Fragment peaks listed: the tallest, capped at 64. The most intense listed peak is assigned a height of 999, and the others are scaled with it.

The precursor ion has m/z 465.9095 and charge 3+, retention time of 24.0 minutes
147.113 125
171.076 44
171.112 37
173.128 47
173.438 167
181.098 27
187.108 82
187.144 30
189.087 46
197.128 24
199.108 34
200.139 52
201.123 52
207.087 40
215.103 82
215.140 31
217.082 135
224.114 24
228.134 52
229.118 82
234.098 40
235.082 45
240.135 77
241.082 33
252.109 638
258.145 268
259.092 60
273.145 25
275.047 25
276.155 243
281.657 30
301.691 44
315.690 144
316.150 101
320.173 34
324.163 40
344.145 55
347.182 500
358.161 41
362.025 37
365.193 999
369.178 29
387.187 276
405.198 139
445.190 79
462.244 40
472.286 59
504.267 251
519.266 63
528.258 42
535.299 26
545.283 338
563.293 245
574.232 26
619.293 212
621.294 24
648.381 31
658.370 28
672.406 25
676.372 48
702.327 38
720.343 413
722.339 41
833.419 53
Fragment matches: 147.113: y_1 +K, 276.155: y_2 +E, 405.198: y_3 +E, 504.267: y_4 +V, 619.293: y_5 +D, 720.343: y_6 +T, 833.419: y_7 +I, 252.109: b_2 +HN, 365.193: b_3 +I, 462.244: b_4 +P, 563.293: b_5 +T, 676.372: b_6 +I, 258.145: y_2-H2O, 387.187: y_3-H2O, 702.327: y_6-H2O, 234.098: b_2-H2O, 235.082: b_2-NH3, 347.182: b_3-H2O, 545.283: b_5-H2O, 273.145: b_5-H2O^2, 658.370: b_6-H2O, 224.114: a_2, 535.299: a_5, 648.381: a_6, 171.112: PT-CO internal, 181.098: PT-H2O internal, 187.108: DV-CO internal, 187.144: TI-CO internal, 189.087: TD-CO internal, 197.128: TI-H2O internal, 199.108: PT internal, 200.139: NI-CO internal, 201.123: VE-CO internal, 215.103: DV internal, 215.140: TI internal, 217.082: TD internal, 228.134: NI internal, 229.118: VE internal, 241.082: EE-H2O internal, 259.092: EE internal, 316.150: TDV internal, 344.145: DVE internal, 358.161: VEE internal, 445.190: TDVE internal
Proposed peptide: HNIPTITDVEEK
Confidence in the match: secure, 99%
Could also be: none close
Elemental formula: C60H98N16O22
Precursor mass error: +1.8 ppm
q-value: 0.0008
Organism: Clostridioides difficile
Measured neutral mass: 1394.707 Da
Order not fixed by the main ion series: H1-N2

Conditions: Taxon: Clostridioides difficile 630. The protein sample was treated with trypsin for digestion. The instrument in this experiment was Orbitrap Fusion; ions were fragmented by HCD.